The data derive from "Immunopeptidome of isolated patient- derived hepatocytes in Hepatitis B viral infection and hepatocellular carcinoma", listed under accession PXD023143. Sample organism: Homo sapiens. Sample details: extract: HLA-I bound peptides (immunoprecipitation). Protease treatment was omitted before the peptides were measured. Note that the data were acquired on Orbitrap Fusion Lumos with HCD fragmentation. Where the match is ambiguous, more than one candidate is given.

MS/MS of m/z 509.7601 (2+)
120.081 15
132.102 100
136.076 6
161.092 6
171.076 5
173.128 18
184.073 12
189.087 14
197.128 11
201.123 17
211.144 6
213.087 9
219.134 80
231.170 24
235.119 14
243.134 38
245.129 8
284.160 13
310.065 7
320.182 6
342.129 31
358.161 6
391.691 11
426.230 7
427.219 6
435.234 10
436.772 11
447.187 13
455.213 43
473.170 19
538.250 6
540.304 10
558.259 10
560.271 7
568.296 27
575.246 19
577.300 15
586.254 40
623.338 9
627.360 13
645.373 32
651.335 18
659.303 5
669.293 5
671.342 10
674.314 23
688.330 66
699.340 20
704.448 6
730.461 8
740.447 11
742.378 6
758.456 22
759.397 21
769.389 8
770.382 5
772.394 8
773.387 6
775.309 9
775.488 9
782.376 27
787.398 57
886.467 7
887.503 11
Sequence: MPDELLTSL
Probability: 99%
Modifications: none
Chemical formula: C44H75N9O16S
Precursor error: +0.4 ppm
Source protein: CASP8-associated protein 2 (CASP8AP2, Q9UKL3)
Protein positions: 1561-1569
Organism: Homo sapiens
Observed mass: 1017.506 Da
Order not fixed by the main ion series: M1-E4
Ions assigned:
ion	m/z
y1+	132.102
y2+	219.134
y3+	320.182
b4+	473.170
b5+	586.254
b6+	699.340
y2-H2O+	201.123
b7-H2O+	782.376
a5+	558.259
a6+	671.342
int PDE	342.129
int DEL	358.161
int PDEL	455.213
int PDELL	568.296